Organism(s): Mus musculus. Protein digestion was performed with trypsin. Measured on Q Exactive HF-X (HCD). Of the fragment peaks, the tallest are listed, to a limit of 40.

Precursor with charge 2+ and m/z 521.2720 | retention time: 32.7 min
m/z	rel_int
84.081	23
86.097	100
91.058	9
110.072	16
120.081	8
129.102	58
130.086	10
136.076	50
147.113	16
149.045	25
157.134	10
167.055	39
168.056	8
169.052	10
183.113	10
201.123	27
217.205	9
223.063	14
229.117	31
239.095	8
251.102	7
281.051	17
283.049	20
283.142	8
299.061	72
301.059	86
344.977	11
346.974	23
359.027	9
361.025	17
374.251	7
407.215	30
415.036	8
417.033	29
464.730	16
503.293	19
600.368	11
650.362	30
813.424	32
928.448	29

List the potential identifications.
1. IDYFERAK - secure

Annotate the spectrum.
immonium K-17 = 84.081, immonium L/I = 86.097, immonium F = 120.081, y1-18 = 129.102, y1-17 = 130.086, immonium Y = 136.076, y1 = 147.113, a2 = 201.123, b2 = 229.117, y3 = 374.251, y6(2+) = 407.215, y7(2+) = 464.730, y4 = 503.293, y5 = 650.362, y6 = 813.424, y7 = 928.448